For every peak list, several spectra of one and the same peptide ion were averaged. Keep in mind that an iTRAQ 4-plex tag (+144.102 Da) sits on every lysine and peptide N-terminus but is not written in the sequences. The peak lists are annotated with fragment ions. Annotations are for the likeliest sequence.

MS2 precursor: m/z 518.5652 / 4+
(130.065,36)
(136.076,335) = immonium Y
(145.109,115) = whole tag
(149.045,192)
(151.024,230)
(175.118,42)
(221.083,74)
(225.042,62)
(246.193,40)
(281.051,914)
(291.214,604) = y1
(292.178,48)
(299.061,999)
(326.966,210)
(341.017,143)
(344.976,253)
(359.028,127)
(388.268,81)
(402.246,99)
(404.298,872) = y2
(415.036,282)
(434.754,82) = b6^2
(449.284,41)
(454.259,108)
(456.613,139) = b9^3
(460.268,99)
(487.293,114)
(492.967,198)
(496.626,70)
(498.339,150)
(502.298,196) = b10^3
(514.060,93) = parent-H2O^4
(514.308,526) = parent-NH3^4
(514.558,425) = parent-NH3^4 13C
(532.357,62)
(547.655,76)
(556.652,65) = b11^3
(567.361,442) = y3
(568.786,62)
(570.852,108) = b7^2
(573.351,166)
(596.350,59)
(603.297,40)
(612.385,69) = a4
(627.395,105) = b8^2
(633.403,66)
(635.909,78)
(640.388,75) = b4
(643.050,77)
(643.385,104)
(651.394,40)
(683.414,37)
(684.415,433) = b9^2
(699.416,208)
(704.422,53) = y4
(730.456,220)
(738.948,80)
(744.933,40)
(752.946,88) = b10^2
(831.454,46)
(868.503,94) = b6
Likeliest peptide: RIPELDKLNHYLK
Chance of being right: 99%
Calculated mass: 2070.2315 Da | Matched intensity: 45% | Cleavages seen: 8 of 12 | Order not shown by the fragments: R1-E4, L5-D6

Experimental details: The sample comes from Plasmodium falciparum. The method of fragmentation was HCD.